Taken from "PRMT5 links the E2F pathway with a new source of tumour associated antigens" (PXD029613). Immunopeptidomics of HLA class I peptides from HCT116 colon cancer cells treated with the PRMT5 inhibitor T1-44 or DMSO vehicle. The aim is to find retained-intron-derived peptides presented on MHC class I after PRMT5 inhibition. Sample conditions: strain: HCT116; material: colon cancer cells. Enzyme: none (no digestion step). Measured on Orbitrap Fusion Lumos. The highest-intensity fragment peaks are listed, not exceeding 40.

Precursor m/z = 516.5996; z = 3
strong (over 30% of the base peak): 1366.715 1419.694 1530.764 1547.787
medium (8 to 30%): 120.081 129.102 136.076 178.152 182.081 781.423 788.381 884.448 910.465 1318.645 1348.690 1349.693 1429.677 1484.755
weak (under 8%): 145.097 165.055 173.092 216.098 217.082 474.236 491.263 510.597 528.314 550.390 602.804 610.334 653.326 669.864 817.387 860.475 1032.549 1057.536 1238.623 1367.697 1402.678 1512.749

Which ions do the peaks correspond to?
y1 +Y (182.081) | y5 (653.326) | y6 +K (781.423) | y7 +E (910.465) | y8 +F (1057.536) | y9²⁺ +F (602.804) | y10 +N (1318.645) | y11 +T (1419.694) | b4 (491.263) | b11 (1366.715) | y11-NH3 (1402.678) | b4-NH3 (474.236) | b10-H2O²⁺ (610.334) | b11-NH3 (1349.693) | p-H2O³⁺ (510.597) | p (1547.787) | TN internal (216.098) | SE internal (217.082) | F immonium (120.081) | Y immonium (136.076)

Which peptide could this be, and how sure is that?
KTNFFEKRVSEY 0.99

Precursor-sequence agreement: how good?
Calculated m/z 516.5999 implies an error of -0.7 ppm.

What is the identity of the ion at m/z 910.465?
It is y7 at m/z 910.465: the last 7 residues (EKRVSEY), charge 1+.

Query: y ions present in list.
y1, y5, y6, y7, y8, y9, y10 and y11.

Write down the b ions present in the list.
b4 and b11.